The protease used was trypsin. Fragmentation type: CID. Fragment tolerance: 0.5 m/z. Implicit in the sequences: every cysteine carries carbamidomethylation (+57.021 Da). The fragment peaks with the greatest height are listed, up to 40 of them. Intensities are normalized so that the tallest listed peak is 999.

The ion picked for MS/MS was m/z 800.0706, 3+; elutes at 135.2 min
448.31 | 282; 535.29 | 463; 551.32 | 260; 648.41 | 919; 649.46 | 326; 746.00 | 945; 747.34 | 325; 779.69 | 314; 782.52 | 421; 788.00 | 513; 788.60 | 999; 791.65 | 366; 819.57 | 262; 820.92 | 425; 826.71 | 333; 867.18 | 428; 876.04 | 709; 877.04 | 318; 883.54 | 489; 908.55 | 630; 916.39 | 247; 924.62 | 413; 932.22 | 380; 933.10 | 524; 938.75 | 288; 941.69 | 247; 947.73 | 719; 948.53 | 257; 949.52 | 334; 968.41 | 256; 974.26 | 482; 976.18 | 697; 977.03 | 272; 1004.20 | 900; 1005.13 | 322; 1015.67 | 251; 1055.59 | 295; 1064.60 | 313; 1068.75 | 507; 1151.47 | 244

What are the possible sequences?
DFEIQKFPLESDDSVLSSTLK
Match confidence: high, 99%
Other candidates: -

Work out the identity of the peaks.
- y4, 448.31
- y5, 535.29
- y6, 648.41
- y6 13C, 649.46
- y14^2, 746.00
- y7, 747.34
- y15^2, 819.57
- b14^2, 826.71
- b15^2, 876.04
- y16^2, 883.54
- b7, 908.55
- y17-18^2, 938.75
- y17^2, 947.73
- y9, 949.52
- b17^2, 976.18
- y18^2, 1004.20
- y10, 1064.60
- y19^2, 1068.75
- y11, 1151.47